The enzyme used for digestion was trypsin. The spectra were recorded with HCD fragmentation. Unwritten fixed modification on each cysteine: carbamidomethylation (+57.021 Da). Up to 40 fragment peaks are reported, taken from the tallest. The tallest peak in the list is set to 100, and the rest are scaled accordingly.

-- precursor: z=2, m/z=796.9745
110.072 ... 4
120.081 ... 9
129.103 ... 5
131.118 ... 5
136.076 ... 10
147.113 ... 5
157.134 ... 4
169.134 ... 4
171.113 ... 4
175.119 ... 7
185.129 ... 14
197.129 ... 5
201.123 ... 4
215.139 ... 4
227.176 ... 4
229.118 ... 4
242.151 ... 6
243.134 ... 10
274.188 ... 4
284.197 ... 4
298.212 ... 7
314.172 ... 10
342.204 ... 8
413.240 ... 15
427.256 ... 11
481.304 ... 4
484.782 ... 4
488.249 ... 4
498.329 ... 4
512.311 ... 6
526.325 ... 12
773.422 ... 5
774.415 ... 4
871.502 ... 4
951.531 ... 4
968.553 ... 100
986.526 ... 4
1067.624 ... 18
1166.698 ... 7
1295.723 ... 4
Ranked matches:
1) LALEVVPGAIINEVR (99%)
Precursor error: +3.0 ppm
Backbone bonds with an ion: 8 of 14
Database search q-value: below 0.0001
Precursor neutral mass: 1591.934 Da
Peaks accounted for:
a2	157.13
int. VP-CO	169.13
y1	175.12
b2	185.13
int. VP	197.13
int. EV-CO	201.12
int. LE-CO	215.14
int. II	227.18
int. EV	229.12
int. GAI	242.15
int. LE	243.13
y2	274.19
b3	298.21
int. ALE	314.17
int. LEV	342.20
int. ALEV	413.24
b4	427.26
y9²⁺	484.78
a5	498.33
b5	526.33
y8	871.50
y9-NH3	951.53
y9	968.55
y10	1067.62
y11	1166.70